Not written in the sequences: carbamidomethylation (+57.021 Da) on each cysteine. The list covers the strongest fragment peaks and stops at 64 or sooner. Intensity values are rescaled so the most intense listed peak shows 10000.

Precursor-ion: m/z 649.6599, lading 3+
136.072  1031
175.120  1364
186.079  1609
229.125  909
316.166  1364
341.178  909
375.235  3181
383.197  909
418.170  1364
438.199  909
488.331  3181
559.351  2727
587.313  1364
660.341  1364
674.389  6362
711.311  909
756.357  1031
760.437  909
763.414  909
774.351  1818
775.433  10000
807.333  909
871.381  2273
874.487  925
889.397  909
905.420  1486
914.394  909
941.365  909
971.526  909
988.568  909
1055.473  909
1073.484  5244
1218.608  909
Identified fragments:
y1 175.120
y3 375.235
b4 418.170
y5 559.351
y11²⁺ 587.313
y6 674.389
b7 774.351
y7 775.433
y8 874.487
y9-NH3 971.526
b10-H2O 1055.473
b10 1073.484
Assignment: TGVCQLDNANVTDAILSR
Confidence: 90%
Modifications: only the fixed ones; Chemical formula: C79H135N25O30S; Theoretical neutral mass: 1945.9527 Da; Error: +2.6 ppm; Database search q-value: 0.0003; Protein match: Phytase AppA (appA, P07102); Position in protein: 152-169; Taxon: Escherichia coli; Order taken from the database: T1-C4, Q5-D7, N8-N10, A14-I15, L16-S17

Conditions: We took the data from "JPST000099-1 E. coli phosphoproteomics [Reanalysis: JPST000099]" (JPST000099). Species: Escherichia coli. Experimental condition: extract: phosphopeptide enrichment. Digestion protease: trypsin. MS used: TripleTOF 5600.